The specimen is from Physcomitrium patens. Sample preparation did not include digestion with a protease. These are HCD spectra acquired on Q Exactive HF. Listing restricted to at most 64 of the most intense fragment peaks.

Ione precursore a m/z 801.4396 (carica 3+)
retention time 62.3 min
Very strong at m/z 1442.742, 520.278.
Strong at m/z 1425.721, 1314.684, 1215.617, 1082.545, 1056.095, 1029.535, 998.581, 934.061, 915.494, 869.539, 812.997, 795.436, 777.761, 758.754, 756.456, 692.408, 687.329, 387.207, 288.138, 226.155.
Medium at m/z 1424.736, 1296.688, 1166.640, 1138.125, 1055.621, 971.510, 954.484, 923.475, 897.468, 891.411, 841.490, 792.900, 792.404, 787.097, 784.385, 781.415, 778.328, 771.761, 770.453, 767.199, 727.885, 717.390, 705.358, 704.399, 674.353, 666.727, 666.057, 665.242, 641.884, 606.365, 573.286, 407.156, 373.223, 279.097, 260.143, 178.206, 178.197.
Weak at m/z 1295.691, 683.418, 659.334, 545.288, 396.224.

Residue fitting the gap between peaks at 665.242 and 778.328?
A difference of 113.086 is observed; it matches leucine or isoleucine (L/I), residue mass 113.084.

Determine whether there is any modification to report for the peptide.
Negative.

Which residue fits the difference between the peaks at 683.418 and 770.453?
Taking the difference yields 87.035, in agreement with serine (S), residue mass 87.032.

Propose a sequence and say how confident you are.
#1 AGYDEELIKTARTIASPGRGILA	very strong

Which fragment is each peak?
683.418 y7
770.453 y8
841.490 y9
1055.621 y11
606.365 y12++
641.884 y13++
692.408 y14++
756.456 y15++
812.997 y16++
869.539 y17++
934.061 y18++
998.581 y19++
1056.095 y20++
704.399 y20+++
758.754 y21+++
777.761 y22+++
407.156 b4
665.242 b6
778.328 b7
891.411 b8
674.353 b12++
781.415 b14++
795.436 precursor-H2O+++